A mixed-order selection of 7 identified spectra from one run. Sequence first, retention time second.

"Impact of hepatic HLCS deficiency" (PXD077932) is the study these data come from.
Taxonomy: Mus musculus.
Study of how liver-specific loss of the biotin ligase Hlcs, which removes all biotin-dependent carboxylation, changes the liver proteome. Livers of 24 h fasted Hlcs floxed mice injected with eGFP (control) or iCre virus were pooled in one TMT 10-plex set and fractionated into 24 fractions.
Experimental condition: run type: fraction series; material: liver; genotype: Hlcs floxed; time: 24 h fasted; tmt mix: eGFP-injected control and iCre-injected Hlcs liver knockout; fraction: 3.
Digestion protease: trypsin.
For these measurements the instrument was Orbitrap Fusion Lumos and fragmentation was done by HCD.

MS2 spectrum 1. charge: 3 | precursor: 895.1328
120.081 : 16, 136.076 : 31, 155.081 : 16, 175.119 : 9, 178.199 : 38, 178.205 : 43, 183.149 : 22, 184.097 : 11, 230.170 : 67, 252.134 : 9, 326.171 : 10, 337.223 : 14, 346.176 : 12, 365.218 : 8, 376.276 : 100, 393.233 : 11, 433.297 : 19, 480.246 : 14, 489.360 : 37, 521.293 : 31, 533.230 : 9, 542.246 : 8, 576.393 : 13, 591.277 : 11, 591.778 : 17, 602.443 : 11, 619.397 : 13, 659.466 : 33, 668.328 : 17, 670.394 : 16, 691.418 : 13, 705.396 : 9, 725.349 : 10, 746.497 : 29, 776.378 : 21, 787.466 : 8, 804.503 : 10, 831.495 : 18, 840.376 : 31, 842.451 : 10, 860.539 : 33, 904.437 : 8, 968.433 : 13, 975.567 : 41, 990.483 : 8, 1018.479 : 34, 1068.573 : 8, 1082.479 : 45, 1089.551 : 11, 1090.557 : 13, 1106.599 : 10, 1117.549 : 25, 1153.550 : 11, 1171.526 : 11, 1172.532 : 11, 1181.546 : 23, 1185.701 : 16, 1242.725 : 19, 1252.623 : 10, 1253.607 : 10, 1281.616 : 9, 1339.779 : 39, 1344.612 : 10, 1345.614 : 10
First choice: (tmt)-YQM(ox)GDQNVYPGPIDNSGLLK(tmt)
Match confidence: very strong
Peak identities: 136.08: immonium Y; 155.08: internal PG; 230.17: whole tag; 252.13: internal PGP; 326.17: internal PID; 365.22: internal PGPI; 376.28: y1; 393.23: b1; 480.25: internal PGPID; 489.36: y2; 521.29: b2; 602.44: y3; 659.47: y4; 668.33: b3; 670.39: y11++; 725.35: b4; 746.50: y5; 776.38: b5-CH4SO; 840.38: b5; 860.54: y6; 904.44: b6-CH4SO; 968.43: b6; 975.57: y7; 1018.48: b7-CH4SO; 1082.48: b7; 1117.55: b8-CH4SO; 1153.55: a8; 1181.55: b8; 1185.70: y9; 1242.73: y10; 1339.78: y11; 1344.61: b9; 1345.61: b9 iso1
RT (min): 61.2

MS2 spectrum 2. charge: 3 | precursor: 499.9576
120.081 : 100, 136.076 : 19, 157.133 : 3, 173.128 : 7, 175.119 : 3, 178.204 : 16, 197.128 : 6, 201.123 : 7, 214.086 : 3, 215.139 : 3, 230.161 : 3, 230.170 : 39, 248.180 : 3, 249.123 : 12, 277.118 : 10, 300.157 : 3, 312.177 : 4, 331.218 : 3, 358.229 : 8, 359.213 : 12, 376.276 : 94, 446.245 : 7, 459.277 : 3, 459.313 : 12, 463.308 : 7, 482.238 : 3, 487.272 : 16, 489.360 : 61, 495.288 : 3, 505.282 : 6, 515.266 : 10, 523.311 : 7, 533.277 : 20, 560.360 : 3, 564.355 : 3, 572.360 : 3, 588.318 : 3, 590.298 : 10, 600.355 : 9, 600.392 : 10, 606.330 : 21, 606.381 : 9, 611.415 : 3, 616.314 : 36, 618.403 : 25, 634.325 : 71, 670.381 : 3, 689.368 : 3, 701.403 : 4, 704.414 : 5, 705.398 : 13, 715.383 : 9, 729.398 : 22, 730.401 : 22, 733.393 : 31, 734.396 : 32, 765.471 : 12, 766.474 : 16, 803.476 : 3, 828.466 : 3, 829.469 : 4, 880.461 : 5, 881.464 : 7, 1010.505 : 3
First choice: (tmt)-ESSTVFELK(tmt)
Match confidence: very strong
Peak identities: 120.08: immonium F; 173.13: internal TV-CO; 201.12: internal TV; 230.17: whole tag; 249.12: internal FE-CO; 277.12: internal FE; 331.22: a1; 359.21: b1; 376.28: y1; 446.25: b2; 489.36: y2; 505.28: a3; 515.27: b3-H2O; 533.28: b3; 600.39: y3-H2O; 606.33: a4; 616.31: b4-H2O; 618.40: y3; 634.33: b4; 705.40: a5; 715.38: b5-H2O; 733.39: b5; 765.47: y4; 880.46: b6
RT (min): 57.8

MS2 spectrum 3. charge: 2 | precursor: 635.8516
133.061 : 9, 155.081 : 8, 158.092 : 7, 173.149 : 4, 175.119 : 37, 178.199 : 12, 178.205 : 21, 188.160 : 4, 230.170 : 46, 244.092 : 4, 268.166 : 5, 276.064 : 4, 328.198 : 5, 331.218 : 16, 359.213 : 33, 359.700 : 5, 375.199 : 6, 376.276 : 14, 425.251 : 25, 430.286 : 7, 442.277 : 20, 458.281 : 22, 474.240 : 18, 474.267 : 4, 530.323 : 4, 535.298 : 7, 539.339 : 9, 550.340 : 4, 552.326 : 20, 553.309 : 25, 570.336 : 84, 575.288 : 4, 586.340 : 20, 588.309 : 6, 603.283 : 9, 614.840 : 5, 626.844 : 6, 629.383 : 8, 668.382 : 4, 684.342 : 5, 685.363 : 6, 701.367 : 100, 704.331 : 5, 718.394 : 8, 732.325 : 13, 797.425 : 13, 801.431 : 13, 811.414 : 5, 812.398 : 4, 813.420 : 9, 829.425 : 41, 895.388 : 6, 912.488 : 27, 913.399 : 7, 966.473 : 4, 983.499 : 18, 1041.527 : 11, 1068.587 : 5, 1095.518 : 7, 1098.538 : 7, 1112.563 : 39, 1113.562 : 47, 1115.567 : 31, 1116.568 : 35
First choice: (tmt)-EVQDQPGLR
Match confidence: very strong
Peak identities: 155.08: internal PG; 158.09: y1-NH3; 175.12: y1; 230.17: whole tag; 244.09: internal QD; 268.17: internal PGL; 328.20: y3-NH3; 331.22: a1; 359.21: b1; 425.25: y4-NH3; 430.29: a2; 442.28: y4; 458.28: b2; 553.31: y5-NH3; 570.34: y5; 586.34: b3; 626.84: precursor-H2O++; 684.34: b4-NH3; 685.36: y6; 701.37: b4; 801.43: a5; 811.41: b5-H2O; 812.40: b5-NH3; 813.42: y7; 829.43: b5; 912.49: y8; 966.47: b7-NH3; 983.50: b7
RT (min): 29.0

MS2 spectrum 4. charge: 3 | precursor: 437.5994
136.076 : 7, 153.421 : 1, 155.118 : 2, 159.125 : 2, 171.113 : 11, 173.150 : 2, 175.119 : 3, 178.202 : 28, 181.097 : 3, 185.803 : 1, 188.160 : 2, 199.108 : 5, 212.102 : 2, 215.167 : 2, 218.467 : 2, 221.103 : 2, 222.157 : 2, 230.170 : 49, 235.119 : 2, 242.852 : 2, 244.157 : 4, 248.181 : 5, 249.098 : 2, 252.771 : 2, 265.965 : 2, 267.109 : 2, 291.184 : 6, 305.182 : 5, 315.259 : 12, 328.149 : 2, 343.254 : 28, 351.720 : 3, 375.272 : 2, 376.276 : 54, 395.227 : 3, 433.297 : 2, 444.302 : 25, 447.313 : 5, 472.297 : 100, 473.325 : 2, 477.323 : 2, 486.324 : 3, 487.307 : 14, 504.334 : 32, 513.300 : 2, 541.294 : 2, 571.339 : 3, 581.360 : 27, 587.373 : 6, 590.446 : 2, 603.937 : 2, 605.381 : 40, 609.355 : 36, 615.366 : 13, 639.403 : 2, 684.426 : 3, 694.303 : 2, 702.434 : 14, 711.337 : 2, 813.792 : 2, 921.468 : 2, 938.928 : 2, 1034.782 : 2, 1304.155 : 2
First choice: (tmt)-LEHPTQK(tmt)
Match confidence: very strong
Peak identities: 171.11: internal PT-CO; 181.10: internal PT-H2O; 199.11: internal PT; 230.17: whole tag; 235.12: internal HP; 244.16: y2-NH3++; 249.10: internal EH-H2O; 267.11: internal EH; 305.18: b3++; 315.26: a1; 343.25: b1; 351.72: y4++; 376.28: y1; 395.23: b5-H2O++; 444.30: a2; 472.30: b2; 486.32: y2-H2O; 487.31: y2-NH3; 504.33: y2; 581.36: a3; 587.37: y3-H2O; 605.38: y3; 609.36: b3; 684.43: y4-H2O; 702.43: y4
RT (min): 25.2

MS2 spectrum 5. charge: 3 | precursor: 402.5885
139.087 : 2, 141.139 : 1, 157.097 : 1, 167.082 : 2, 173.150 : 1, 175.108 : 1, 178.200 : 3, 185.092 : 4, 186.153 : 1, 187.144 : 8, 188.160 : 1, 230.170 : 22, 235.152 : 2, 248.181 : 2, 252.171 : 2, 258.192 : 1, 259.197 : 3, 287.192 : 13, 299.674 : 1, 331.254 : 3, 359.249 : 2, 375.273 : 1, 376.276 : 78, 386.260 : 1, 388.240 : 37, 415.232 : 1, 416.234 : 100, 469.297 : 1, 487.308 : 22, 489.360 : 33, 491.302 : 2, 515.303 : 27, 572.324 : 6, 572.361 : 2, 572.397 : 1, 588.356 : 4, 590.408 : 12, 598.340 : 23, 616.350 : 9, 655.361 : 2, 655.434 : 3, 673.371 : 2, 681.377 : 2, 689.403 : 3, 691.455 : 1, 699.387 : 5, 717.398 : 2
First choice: (tmt)-GEVTTLK(tmt)
Match confidence: very strong
Peak identities: 230.17: whole tag; 259.20: a1; 287.19: b1; 359.25: y1-NH3; 376.28: y1; 388.24: a2; 416.23: b2; 487.31: a3; 489.36: y2; 515.30: b3; 572.40: y3-H2O; 588.36: a4; 590.41: y3; 598.34: b4-H2O; 616.35: b4; 689.40: a5; 691.46: y4; 699.39: b5-H2O; 717.40: b5
RT (min): 38.2

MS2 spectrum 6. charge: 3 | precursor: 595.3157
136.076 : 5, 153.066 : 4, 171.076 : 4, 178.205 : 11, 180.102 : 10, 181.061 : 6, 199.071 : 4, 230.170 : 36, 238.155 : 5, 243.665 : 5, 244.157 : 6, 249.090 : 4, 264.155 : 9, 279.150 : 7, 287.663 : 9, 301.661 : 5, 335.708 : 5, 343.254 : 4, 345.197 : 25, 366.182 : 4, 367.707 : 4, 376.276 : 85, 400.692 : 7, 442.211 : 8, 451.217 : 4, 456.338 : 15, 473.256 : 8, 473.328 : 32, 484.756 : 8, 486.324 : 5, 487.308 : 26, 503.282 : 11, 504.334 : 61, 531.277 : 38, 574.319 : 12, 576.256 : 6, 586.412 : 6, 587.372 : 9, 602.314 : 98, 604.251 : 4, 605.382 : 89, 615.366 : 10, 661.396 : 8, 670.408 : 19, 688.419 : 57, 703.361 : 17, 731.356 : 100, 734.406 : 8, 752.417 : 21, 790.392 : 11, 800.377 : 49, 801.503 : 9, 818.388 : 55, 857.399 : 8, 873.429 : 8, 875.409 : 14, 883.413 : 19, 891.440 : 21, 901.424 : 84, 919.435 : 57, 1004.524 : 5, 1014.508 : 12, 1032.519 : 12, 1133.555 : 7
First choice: (tmt)-DWAESTLM(ox)TQK(tmt)
Match confidence: very strong
Peak identities: 230.17: whole tag; 244.16: y2-NH3++; 249.09: internal M(ox)T; 345.20: b1; 367.71: y4-H2O++; 376.28: y1; 486.32: y2-H2O; 487.31: y2-NH3; 503.28: a2; 504.33: y2; 531.28: b2; 574.32: a3; 587.37: y3-H2O; 602.31: b3; 605.38: y3; 688.42: y4-CH4SO; 703.36: a4; 731.36: b4; 734.41: y4-H2O; 752.42: y4; 790.39: a5; 800.38: b5-H2O; 801.50: y5-CH4SO; 818.39: b5; 891.44: a6; 901.42: b6-H2O; 919.44: b6; 1004.52: a7; 1014.51: b7-H2O; 1032.52: b7
RT (min): 54.9

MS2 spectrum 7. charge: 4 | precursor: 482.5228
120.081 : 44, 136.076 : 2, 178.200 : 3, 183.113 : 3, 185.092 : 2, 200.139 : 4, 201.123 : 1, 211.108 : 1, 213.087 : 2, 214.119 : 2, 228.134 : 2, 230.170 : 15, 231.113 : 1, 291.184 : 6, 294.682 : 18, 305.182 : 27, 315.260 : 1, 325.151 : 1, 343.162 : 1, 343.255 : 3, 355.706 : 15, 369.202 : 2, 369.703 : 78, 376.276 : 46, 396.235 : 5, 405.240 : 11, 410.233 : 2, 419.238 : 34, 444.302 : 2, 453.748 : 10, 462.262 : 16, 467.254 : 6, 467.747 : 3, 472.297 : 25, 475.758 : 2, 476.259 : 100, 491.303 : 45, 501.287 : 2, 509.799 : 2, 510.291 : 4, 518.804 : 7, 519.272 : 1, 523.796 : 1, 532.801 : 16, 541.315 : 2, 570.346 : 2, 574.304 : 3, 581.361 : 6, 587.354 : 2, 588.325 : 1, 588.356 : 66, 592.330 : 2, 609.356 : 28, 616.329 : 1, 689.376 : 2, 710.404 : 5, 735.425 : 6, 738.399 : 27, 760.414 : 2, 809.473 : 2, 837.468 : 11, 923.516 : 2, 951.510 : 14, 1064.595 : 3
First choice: (tmt)-LEHEVNIQFPDK(tmt)
Match confidence: very strong
Peak identities: 120.08: immonium F; 185.09: internal PD-CO; 200.14: internal NI-CO; 213.09: internal PD; 214.12: internal VN; 228.13: internal NI; 230.17: whole tag; 294.68: y3++; 305.18: b3++; 315.26: a1; 325.15: internal EVN-H2O; 343.16: internal EVN; 343.26: b1; 369.70: b4++; 376.28: y1; 410.23: b5-H2O++; 419.24: b5++; 444.30: a2; 467.25: b6-H2O++; 467.75: b6-NH3++; 472.30: b2; 476.26: b6++; 491.30: y2; 523.80: b7-H2O++; 532.80: b7++; 570.35: y3-H2O; 581.36: a3; 588.36: y3; 609.36: b3; 710.40: a4; 735.43: y4; 738.40: b4; 809.47: a5; 837.47: b5; 923.52: a6; 951.51: b6; 1064.60: b7
RT (min): 57.5